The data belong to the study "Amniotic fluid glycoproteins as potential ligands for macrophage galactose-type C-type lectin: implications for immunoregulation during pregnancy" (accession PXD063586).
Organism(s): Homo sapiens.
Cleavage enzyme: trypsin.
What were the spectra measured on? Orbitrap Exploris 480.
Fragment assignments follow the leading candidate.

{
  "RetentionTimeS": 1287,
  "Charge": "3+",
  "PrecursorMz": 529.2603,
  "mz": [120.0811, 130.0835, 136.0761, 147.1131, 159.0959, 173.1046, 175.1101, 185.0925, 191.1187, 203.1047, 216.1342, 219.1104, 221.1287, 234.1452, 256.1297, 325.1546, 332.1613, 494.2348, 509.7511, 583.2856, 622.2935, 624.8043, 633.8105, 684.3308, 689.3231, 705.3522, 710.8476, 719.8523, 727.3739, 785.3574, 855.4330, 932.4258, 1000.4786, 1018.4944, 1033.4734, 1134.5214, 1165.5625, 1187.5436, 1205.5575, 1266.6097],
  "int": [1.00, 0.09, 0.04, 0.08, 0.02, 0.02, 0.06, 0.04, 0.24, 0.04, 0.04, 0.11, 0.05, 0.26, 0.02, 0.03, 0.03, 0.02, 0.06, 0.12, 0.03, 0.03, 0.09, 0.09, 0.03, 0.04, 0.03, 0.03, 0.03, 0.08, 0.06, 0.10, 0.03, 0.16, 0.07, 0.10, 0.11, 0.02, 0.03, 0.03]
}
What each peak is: y1 +K = 147.1131, y2 +S = 234.1452, y6 = 727.3739, y7 +Q = 855.4330, y8 +Y = 1018.4944, y8^2+ = 509.7511, y9 +F = 1165.5625, y9^2+ = 583.2856, y10 +T = 1266.6097, y10^2+ = 633.8105, y11^2+ +T = 684.3308, y12^2+ +A = 719.8523, b2 +FA = 219.1104, y2-H2O = 216.1342, y8-H2O = 1000.4786, y10-H2O^2+ = 624.8043, y12-H2O^2+ = 710.8476, a2 = 191.1187, TT-H2O internal = 185.0925, TT internal = 203.1047, H(cam)LAD internal = 494.2348, imm F = 120.0811, imm Y = 136.0761
Sequence: FATTFYQH(cam)LADSK
Posterior probability: 60%
Competing matches: FATTFYQHLAD(cam)SK (10%)
The fragments leave the site open.
Measured neutral mass: 1584.759 Da